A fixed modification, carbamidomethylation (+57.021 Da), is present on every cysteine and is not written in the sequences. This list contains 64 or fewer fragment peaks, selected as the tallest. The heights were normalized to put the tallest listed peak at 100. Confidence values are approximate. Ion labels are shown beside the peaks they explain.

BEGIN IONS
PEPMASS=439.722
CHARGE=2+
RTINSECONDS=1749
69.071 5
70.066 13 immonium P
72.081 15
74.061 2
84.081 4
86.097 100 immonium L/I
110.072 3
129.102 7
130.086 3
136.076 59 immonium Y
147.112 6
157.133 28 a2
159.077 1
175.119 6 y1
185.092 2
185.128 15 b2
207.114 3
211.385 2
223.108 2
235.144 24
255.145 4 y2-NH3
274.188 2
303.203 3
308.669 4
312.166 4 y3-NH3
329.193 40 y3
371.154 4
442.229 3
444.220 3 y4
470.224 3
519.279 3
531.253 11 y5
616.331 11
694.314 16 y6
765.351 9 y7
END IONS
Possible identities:
  IAYSDGPR - 0.99
Mods: none | Molecular formula: C38H59N11O13 | Calculated monoisotopic mass: 877.4294 Da | Explained intensity: 74% | Cleavages seen: 6 of 7 | Observed mass: 877.429 Da | Stretches of unproven order: G6-P7

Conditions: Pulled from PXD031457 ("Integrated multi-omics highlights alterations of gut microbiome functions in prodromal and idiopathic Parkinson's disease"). Sample conditions: organism: human gut metagenome; material: feces. Digestion enzyme: trypsin. Instrument for these spectra: Q Exactive HF.